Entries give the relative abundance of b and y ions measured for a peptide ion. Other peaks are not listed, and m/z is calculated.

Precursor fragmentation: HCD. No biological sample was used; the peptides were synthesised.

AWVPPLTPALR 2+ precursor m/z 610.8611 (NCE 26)
BEGIN PEAKS
258.124 / 230 b2
357.192 / 50 b3
384.242 / 30 y7++
432.769 / 1000 y8++
482.303 / 30 y9++
767.477 / 60 y7
864.530 / 300 y8
963.599 / 20 y9
END PEAKS

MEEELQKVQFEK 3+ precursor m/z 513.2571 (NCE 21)
BEGIN PEAKS
261.090 / 250 b2
510.298 / 71 y8++
574.819 / 107 y9++
639.340 / 857 y10++
703.862 / 1000 y11++
END PEAKS

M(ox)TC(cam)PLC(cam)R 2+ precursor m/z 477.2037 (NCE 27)
BEGIN PEAKS
175.119 / 70 y1
249.090 / 210 b2
273.147 / 80 y4++
335.150 / 120 y2
353.162 / 120 y5++
409.121 / 150 b3
448.234 / 80 y3
545.286 / 1000 y4
705.317 / 530 y5
806.365 / 130 y6
END PEAKS

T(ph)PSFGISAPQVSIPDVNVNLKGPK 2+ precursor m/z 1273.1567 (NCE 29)
BEGIN PEAKS
244.166 / 50 y2
301.187 / 130 y3
429.282 / 60 y4
656.409 / 90 y6
755.477 / 30 y7
852.986 / 200 y16++
869.520 / 90 y8
888.504 / 50 y17++
932.020 / 60 y18++
968.589 / 130 y9
1017.073 / 110 y20++
1090.607 / 180 y21++
1134.123 / 200 y22++
1180.668 / 1000 y11
1182.650 / 370 y23++
1293.753 / 130 y12
1380.785 / 290 y13
1479.853 / 60 y14
1704.964 / 270 y16
1776.001 / 60 y17
1863.033 / 40 y18
END PEAKS

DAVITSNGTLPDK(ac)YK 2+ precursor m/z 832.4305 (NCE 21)
BEGIN PEAKS
147.113 / 50 y1
187.071 / 90 b2
286.140 / 700 b3
310.176 / 110 y2
399.224 / 290 b4
480.282 / 50 y3
482.261 / 60 y8++
500.271 / 210 b5
582.798 / 30 y10++
587.304 / 40 b6
595.309 / 30 y4
633.322 / 60 y11++
689.864 / 380 y12++
692.361 / 1000 y5
701.346 / 40 b7
739.398 / 80 y13++
758.368 / 60 b8
805.445 / 190 y6
859.416 / 90 b9
906.493 / 110 y7
963.515 / 280 y8
972.500 / 140 b10
1077.557 / 250 y9
1164.589 / 410 y10
1265.637 / 730 y11
1354.685 / 30 b13
1378.721 / 180 y12
1517.748 / 30 b14
END PEAKS

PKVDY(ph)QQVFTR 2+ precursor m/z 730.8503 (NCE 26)
BEGIN PEAKS
175.119 / 120 y1
226.155 / 770 b2
276.167 / 140 y2
325.223 / 410 b3
423.235 / 390 y3
440.250 / 360 b4
522.303 / 140 y4
618.276 / 80 y9++
650.362 / 120 y5
682.324 / 680 y10++
683.280 / 80 b5
778.421 / 130 y6
811.339 / 60 b6
939.397 / 90 b7
1021.450 / 490 y7
1038.466 / 280 b8
1136.477 / 650 y8
1185.534 / 80 b9
1235.546 / 1000 y9
END PEAKS

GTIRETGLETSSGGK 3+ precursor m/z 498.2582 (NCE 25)
BEGIN PEAKS
131.081 / 70 y3++
147.113 / 30 y1
159.076 / 70 b2
204.134 / 50 y2
218.114 / 30 y5++
261.156 / 120 y3
268.637 / 100 y6++
272.160 / 10 b3
329.680 / 30 b6++
333.159 / 40 y7++
348.188 / 200 y4
358.190 / 50 b7++
389.701 / 40 y8++
414.732 / 120 b8++
428.262 / 50 b4
435.220 / 390 y5
479.254 / 90 b9++
529.777 / 50 b10++
536.267 / 1000 y6
557.304 / 70 b5
611.307 / 120 y12++
658.352 / 120 b6
665.310 / 840 y7
667.849 / 350 y13++
715.373 / 730 b7
778.394 / 50 y8
828.457 / 470 b8
835.416 / 60 y9
957.500 / 120 b9
END PEAKS

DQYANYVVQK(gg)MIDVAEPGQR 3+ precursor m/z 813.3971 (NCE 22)
BEGIN PEAKS
244.093 / 890 b2
407.156 / 240 b3
457.252 / 1000 y4
478.193 / 230 b4
492.759 / 130 y9++
586.294 / 520 y5
657.331 / 730 y6
662.320 / 290 b10++
679.348 / 160 y11++
755.299 / 130 b6
756.400 / 320 y7
841.896 / 230 b13++
854.368 / 220 b7
871.427 / 940 y8
891.430 / 250 b14++
923.978 / 120 y15++
953.436 / 220 b8
980.999 / 320 y16++
984.511 / 450 y9
991.470 / 230 b16++
1016.518 / 410 y17++
1098.049 / 770 y18++
END PEAKS

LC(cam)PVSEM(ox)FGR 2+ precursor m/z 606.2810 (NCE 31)
BEGIN PEAKS
175.119 / 30 y1
232.140 / 10 y2
274.122 / 350 b2
379.209 / 20 y3
469.724 / 460 y8++
526.244 / 40 y4
549.739 / 80 y9++
655.287 / 40 y5
742.319 / 400 y6
841.387 / 110 y7
938.440 / 1000 y8
END PEAKS

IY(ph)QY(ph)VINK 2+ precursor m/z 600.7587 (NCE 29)
BEGIN PEAKS
147.113 / 460 y1
261.156 / 630 y2
357.121 / 920 b2
374.240 / 260 y3
473.308 / 150 y4
485.180 / 220 b3
544.217 / 160 y7++
716.338 / 400 y5
728.209 / 400 b4
827.278 / 230 b5
844.396 / 630 y6
940.362 / 90 b6
1087.426 / 1000 y7
END PEAKS

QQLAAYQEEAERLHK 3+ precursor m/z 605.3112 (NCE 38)
BEGIN PEAKS
147.113 / 380 y1
257.124 / 210 b2
284.172 / 260 y2
370.208 / 30 b3
377.222 / 30 y6++
397.256 / 90 y3
441.743 / 30 y7++
506.265 / 30 y8++
512.283 / 30 b5
553.357 / 210 y4
570.294 / 100 y9++
651.826 / 200 y10++
682.399 / 170 y5
687.344 / 220 y11++
722.863 / 130 y12++
753.437 / 550 y6
779.405 / 40 y13++
834.410 / 30 b14++
882.479 / 570 y7
1011.522 / 1000 y8
1139.580 / 380 y9
1302.644 / 120 y10
1373.681 / 30 y11
END PEAKS

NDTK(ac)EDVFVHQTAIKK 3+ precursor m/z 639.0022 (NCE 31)
BEGIN PEAKS
147.113 / 270 y1
230.077 / 420 b2
275.208 / 260 y2
331.125 / 90 b3
388.292 / 70 y3
413.251 / 220 y7++
459.329 / 60 y4
462.785 / 100 y8++
501.230 / 30 b4
536.319 / 290 y9++
560.377 / 150 y5
585.853 / 260 y10++
643.367 / 480 y11++
678.315 / 10 b11++
688.435 / 200 y6
707.888 / 1000 y12++
745.300 / 10 b6
792.941 / 770 y13++
825.494 / 510 y7
843.465 / 620 y14++
900.978 / 170 y15++
924.562 / 250 y8
1071.631 / 250 y9
1170.699 / 90 y10
1285.726 / 100 y11
1414.769 / 70 y12
END PEAKS

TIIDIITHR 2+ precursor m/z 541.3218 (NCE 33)
BEGIN PEAKS
175.119 / 150 y1
215.139 / 840 b2
312.178 / 70 y2
320.200 / 60 y5++
328.223 / 50 b3
377.714 / 70 y6++
413.226 / 290 y3
434.256 / 300 y7++
443.250 / 150 b4
490.798 / 40 y8++
526.310 / 410 y4
556.334 / 30 b5
639.394 / 410 y5
754.421 / 750 y6
867.505 / 1000 y7
980.589 / 10 y8
END PEAKS